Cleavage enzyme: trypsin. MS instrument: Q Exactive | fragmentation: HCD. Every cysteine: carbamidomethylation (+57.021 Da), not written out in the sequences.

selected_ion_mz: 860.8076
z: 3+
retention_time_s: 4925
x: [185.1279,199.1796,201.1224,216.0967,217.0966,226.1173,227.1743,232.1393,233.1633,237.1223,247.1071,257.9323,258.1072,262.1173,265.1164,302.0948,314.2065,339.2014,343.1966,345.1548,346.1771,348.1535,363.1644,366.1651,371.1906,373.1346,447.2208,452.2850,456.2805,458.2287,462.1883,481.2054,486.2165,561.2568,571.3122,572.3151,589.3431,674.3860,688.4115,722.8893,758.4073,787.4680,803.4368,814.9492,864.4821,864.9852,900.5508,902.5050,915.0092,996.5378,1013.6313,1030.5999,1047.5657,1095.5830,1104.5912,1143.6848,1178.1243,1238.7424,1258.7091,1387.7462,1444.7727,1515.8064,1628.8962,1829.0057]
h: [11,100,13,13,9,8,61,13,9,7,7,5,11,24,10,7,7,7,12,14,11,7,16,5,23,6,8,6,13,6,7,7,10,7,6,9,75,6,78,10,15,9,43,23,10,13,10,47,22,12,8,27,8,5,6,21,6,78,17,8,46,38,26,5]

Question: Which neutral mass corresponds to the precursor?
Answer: Using (m/z − 1.00728) × 3, the mass is 2579.401 Da.

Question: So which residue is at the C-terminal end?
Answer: Arginine, written R.

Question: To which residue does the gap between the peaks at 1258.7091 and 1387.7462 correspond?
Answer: With a residue mass of 129.0426, glutamate (E) matches the gap of 129.0371.

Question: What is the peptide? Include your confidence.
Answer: LLFNTYTVLAGEDLKVDVPFIGR
ID confidence: firm

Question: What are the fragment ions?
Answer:
- LA internal, 185.1279
- a2, 199.1796
- TV internal, 201.1224
- NT internal, 216.0967
- b2, 227.1743
- y2, 232.1393
- TY-CO internal, 237.1223
- TY-H2O internal, 247.1071
- AGE internal, 258.1072
- FN internal, 262.1173
- TY internal, 265.1164
- GED internal, 302.0948
- TVL internal, 314.2065
- KVD internal, 343.1966
- FNT-H2O internal, 345.1548
- TYT-H2O internal, 348.1535
- FNT internal, 363.1644
- TYT internal, 366.1651
- LAGE internal, 371.1906
- AGED internal, 373.1346
- DLKV internal, 456.2805
- y6, 688.4115
- y13^2+, 722.8893
- y14^2+, 758.4073
- y7, 803.4368
- y15^2+, 814.9492
- y16^2+, 864.4821
- y16^2+ M+1, 864.9852
- y8, 902.5050
- y17^2+, 915.0092
- b18^2+, 996.5378
- y9, 1030.5999
- y10, 1143.6848
- y11, 1258.7091
- y12, 1387.7462
- y13, 1444.7727
- y14, 1515.8064
- y15, 1628.8962
- y17, 1829.0057

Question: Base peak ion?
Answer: You are looking at a2 at m/z 199.1796, which corresponds to the first 2 residues (LL), charge 1+, minus CO.